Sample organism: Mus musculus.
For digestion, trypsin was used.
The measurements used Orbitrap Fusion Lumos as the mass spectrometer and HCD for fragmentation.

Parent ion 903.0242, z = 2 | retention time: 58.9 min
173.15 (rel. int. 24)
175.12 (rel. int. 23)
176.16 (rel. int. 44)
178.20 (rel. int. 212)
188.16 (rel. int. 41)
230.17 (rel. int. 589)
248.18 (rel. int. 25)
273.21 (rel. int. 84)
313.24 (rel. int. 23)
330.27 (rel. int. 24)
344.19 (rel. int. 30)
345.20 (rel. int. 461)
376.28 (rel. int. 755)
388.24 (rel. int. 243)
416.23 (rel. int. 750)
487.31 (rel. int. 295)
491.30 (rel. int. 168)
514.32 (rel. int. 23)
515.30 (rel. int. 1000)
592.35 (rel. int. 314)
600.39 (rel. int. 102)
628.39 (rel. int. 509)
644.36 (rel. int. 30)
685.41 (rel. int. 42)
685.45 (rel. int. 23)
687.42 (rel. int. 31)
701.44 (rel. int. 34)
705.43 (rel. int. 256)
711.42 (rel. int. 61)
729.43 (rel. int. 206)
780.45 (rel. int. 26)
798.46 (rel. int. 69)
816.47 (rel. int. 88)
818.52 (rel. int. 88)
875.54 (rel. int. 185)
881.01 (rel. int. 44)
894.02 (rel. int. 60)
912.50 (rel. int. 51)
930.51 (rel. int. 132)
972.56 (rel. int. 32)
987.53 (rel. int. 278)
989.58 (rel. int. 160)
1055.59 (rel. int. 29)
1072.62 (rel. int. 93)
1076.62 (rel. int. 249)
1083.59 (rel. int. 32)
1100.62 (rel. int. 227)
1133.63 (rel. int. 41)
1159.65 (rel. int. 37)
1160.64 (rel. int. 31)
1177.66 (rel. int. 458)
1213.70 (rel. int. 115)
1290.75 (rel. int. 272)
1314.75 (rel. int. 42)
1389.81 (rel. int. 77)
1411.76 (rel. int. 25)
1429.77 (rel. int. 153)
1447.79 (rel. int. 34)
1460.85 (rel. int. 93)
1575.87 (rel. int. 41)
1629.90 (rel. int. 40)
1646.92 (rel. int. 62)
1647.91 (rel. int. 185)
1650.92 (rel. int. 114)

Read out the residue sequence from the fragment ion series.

With a charge of 2+, the precursor at m/z 903.0242 amounts to 1804.034 Da as a neutral molecule.

From a start of water plus a proton (19.018), the y ions read from the C-terminal end:
y1 376.28: +357.26 = K(+229.16)
y2 491.30: +115.02 = D
y3 592.35: +101.05 = T
y4 705.43: +113.08 = L/I
y5 818.52: +113.09 = L/I
y6 875.54: +57.02 = G
y7 989.58: +114.04 = N
y8 1076.62: +87.04 = S
y9 1177.66: +101.04 = T
y10 1290.75: +113.09 = L/I
y11 1389.81: +99.06 = V
y12 1460.85: +71.04 = A
Step from the final y ion to the whole peptide (MH+): 344.19 = D with the terminal +229.16

b ladder as read from the N-terminus, with a proton (1.007) as the base:
b1 345.20: +344.19 = D with the terminal +229.16
b2 416.23: +71.03 = A
b3 515.30: +99.07 = V
b4 628.39: +113.09 = L/I
b5 729.43: +101.04 = T
b6 816.47: +87.04 = S
b7 930.51: +114.04 = N
b8 987.53: +57.02 = G
b9 1100.62: +113.09 = L/I
b10 1213.70: +113.08 = L/I
b11 1314.75: +101.05 = T
b12 1429.77: +115.02 = D
Step from the last b ion to MH+ less water: 357.26 = K(+229.16)

Peptide match (+229.16)-DAVITSNGLLTDK(+229.16); calc. mass 1804.035 Da. Caveat: nothing in these steps tells L from I.

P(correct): 0.99
Fragment matches:
* 230.17 = intact tag
* 345.20 = b1
* 376.28 = y1
* 388.24 = a2
* 416.23 = b2
* 487.31 = a3
* 491.30 = y2
* 515.30 = b3
* 592.35 = y3
* 600.39 = a4
* 628.39 = b4
* 687.42 = y4-H2O
* 701.44 = a5
* 705.43 = y4
* 711.42 = b5-H2O
* 729.43 = b5
* 798.46 = b6-H2O
* 816.47 = b6
* 818.52 = y5
* 875.54 = y6
* 894.02 = prec-H2O 2+
* 912.50 = b7-H2O
* 930.51 = b7
* 972.56 = y7-NH3
* 987.53 = b8
* 989.58 = y7
* 1072.62 = a9
* 1076.62 = y8
* 1083.59 = b9-NH3
* 1100.62 = b9
* 1159.65 = y9-H2O
* 1160.64 = y9-NH3
* 1177.66 = y9
* 1213.70 = b10
* 1290.75 = y10
* 1314.75 = b11
* 1389.81 = y11
* 1411.76 = b12-H2O
* 1429.77 = b12
* 1460.85 = y12